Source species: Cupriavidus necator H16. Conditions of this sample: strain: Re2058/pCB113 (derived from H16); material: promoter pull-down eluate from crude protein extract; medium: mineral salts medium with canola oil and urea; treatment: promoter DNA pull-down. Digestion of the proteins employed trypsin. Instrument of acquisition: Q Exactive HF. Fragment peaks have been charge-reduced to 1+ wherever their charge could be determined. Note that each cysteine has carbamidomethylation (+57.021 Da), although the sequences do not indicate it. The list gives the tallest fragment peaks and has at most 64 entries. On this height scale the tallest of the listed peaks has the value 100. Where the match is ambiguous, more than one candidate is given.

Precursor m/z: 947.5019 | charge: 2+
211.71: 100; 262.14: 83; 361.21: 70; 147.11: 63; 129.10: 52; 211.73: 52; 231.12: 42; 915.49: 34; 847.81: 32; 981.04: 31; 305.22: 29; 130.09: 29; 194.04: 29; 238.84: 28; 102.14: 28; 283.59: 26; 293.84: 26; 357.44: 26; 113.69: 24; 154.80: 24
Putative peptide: KHARPNPM(ox)LGTTGGVVDK (possible)
Measured neutral mass: 1892.989 Da
Fragment assignments: {"y2": 262.14, "y3": 361.21, "y1": 147.11, "y1-H2O": 129.10, "y1-NH3": 130.09}